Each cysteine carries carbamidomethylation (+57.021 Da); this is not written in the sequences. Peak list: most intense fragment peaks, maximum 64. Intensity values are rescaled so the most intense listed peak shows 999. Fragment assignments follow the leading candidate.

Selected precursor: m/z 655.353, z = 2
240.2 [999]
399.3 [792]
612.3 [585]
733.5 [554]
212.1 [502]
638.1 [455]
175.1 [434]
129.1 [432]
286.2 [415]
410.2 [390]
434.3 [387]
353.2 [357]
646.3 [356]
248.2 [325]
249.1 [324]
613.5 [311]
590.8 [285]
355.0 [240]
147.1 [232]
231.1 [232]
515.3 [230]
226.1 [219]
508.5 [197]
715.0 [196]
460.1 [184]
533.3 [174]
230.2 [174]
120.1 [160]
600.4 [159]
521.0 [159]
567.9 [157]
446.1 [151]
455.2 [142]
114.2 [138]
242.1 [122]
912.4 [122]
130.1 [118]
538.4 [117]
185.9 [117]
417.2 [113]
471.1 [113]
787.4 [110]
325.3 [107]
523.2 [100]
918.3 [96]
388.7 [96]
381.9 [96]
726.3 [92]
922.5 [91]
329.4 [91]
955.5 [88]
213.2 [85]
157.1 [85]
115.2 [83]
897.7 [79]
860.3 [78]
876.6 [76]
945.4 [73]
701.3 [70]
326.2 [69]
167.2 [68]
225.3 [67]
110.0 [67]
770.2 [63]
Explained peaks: 147.1 is y1, 248.2 is y2, 434.3 is y4, 533.3 is y5, 733.5 is y7, 460.1 is y9²⁺, 590.8 is y11²⁺, 876.6 is b8, 129.1 is y1-H2O, 230.2 is y2-H2O, 515.3 is y5-H2O, 945.4 is b9-H2O, 120.1 is Imm-F
Proposed sequence: EFDGKSLVSVTK
Chance of being right: 99%
Could also be: none close
PTMs: none | Elemental formula: C58H96N14O20 | Monoisotopic mass: 1308.6925 Da | Share of listed intensity explained: 24% | Backbone bonds with an ion: 7 of 11 | Measured neutral mass: 1308.691 Da | Order not fixed by the main ion series: F2-D3, G4-K5, S6-L7, S9-V10

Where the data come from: Peptides were generated by digestion with trypsin. Data acquired on Orbitrap Fusion Lumos. Low-resolution MS/MS; allow 0.5 m/z on fragment masses.